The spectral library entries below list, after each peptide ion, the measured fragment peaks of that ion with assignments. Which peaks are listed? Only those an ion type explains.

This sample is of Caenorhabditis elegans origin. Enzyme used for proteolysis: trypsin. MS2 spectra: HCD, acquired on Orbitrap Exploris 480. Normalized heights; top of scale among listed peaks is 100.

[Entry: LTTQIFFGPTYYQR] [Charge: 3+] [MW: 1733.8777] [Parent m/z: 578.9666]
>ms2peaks
(1178.57,7) "y9"
(1031.49,16) "y8"
(1013.48,9) "y8-H2O"
(884.42,26) "y7"
(866.41,16) "y7-H2O"
(827.40,27) "y6"
(730.34,29) "y5"
(704.39,17) "b6"
(686.39,7) "b6-H2O"
(629.30,31) "y4"
(557.32,11) "b5"
(466.24,24) "y3"
(444.24,7) "b4"
(433.71,7) "y7-H2O++"
(426.24,6) "b4-H2O"
(414.20,22) "y6++"
(343.20,7) "int TQI"
(325.19,28) "int TQI-H2O"
(298.17,6) "b3-H2O"
(261.16,8) "int IF"
(230.11,22) "int TQ"
(215.14,14) "b2"
(212.10,24) "int TQ-H2O"
(197.13,6) "b2-H2O"
(187.14,38) "a2"
(175.12,10) "y1"
(155.08,6) "int GP"
(136.08,31) "immonium Y"
(127.09,6) "int GP-CO"
(120.08,100) "immonium F"
Chance of being right: 0.99